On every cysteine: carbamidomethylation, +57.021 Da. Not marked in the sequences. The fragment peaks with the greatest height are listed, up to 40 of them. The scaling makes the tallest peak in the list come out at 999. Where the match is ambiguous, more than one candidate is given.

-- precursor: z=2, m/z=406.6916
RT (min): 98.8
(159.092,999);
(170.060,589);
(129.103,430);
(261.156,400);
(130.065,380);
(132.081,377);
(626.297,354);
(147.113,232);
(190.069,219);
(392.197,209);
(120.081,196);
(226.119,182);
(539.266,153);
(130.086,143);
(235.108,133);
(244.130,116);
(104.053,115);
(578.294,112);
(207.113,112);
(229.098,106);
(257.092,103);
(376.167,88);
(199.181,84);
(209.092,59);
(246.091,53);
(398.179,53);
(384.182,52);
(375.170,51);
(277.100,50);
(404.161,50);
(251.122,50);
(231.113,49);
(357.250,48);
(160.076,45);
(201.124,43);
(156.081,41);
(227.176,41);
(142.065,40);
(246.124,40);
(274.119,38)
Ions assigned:
immonium M 104.053
immonium F 120.081
y1-18 129.103
y1-17 130.086
y1 147.113
immonium W 159.092
internal SF-28 207.113
internal SF 235.108
y2-17 244.130
internal MN 246.091
a2 246.124
y2 261.156
b2 274.119
y3-17 375.170
y3 392.197
precursor-17^2+ 398.179
y4 539.266
y5 626.297
Ranking:
1. WSFMNK [firm]
Modified residues: none | Calculated monoisotopic mass: 811.3687 Da | Bonds covered: 5 of 5 | Species: Homo sapiens | Measured neutral mass: 811.369 Da | Residues the ladder does not order: none

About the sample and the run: Biological source: Homo sapiens. Sample details: method: Q Exactive, LC-MS/MS. Digestion protease: trypsin. Fragmentation used: HCD.